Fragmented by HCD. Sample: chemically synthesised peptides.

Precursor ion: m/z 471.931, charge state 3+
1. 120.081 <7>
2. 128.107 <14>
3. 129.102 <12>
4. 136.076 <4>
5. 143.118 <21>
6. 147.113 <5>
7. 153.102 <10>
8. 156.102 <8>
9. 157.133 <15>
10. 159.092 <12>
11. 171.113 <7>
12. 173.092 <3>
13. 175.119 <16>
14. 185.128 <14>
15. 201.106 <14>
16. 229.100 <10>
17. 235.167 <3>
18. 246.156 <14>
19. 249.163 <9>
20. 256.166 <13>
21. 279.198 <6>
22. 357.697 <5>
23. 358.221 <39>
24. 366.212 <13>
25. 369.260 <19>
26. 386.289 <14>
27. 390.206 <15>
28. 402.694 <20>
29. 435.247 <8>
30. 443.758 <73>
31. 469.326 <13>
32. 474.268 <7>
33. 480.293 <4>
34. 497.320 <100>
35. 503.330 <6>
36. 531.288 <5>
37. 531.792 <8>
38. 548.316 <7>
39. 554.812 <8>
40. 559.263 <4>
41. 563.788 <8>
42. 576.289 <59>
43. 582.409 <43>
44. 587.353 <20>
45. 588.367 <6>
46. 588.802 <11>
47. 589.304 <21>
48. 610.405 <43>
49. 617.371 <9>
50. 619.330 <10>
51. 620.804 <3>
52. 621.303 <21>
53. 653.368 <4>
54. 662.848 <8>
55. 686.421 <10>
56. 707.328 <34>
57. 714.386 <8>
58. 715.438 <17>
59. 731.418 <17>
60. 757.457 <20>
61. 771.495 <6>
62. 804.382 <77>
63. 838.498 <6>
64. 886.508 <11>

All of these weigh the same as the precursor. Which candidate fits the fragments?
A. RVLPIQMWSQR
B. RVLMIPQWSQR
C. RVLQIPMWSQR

C
Count of matched b and y ions: 6 for A, 5 for B and 11 for C.

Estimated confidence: near certain
What each peak is: b2-NH3 2+ (120.081) | imm W (159.092) | y1 (175.119) | internal PM-CO (201.106) | internal PM (229.100) | b4 2+ (249.163) | b3 (369.260) | y3 (390.206) | y6 2+ (402.694) | a4 (469.326) | b4-NH3 (480.293) | b4 (497.320) | y4-NH3 (559.263) | y4 (576.289) | a5 (582.409) | b5 (610.405) | y5 (707.328) | y6 (804.382) | b7 (838.498)